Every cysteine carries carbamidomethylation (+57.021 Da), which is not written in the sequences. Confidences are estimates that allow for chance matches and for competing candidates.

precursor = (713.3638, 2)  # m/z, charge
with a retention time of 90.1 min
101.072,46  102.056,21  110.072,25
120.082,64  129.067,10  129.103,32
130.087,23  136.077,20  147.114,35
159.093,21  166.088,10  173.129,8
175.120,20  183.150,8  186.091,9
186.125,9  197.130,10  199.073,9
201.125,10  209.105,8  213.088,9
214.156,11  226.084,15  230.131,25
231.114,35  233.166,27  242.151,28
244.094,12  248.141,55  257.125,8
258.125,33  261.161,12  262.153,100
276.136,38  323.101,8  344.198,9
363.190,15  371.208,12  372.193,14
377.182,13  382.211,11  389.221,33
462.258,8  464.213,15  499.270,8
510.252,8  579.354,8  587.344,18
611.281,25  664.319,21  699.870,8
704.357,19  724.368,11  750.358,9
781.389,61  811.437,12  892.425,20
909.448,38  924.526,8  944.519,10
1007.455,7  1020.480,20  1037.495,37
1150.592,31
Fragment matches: a1 (101.072) | imm(F) (120.082) | y1 (175.120) | internal-IQ-CO (214.156) | internal-FI-CO (233.166) | internal-IQ (242.151) | a2 (248.141) | internal-QQ (257.125) | b2-H2O (258.125) | internal-FI (261.161) | y2 (262.153) | b2 (276.136) | b3-H2O (371.208) | b3-NH3 (372.193) | y3 (377.182) | b3 (389.221) | y4 (464.213) | b4-H2O (499.270) | y9-H2O++ (510.252) | y5 (611.281) | precursor-H2O++ (704.357) | y6 (724.368) | y7 (781.389) | y8-NH3 (892.425) | y8 (909.448) | y9-NH3 (1020.480) | y10 (1150.592)
Top hit: QFIQQGLFSDSR (99%)
Modifications: none; Error: +5.8 ppm; Cleavages seen: 10 of 11; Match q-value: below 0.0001; Source protein: Mitochondrial import inner membrane translocase subunit TIM44 (TIM44, Q5A7M2); Taxon: Candida albicans; Order not shown by the fragments: Q1-F2

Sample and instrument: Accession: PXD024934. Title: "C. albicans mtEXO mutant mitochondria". Origin (species): Candida albicans. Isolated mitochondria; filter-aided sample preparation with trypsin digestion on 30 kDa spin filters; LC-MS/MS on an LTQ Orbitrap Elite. Experimental condition: material: isolated mitochondria; extract: FASP trypsin digest. Digestion protease: trypsin. Recorded with HCD fragmentation (instrument: LTQ Orbitrap Elite).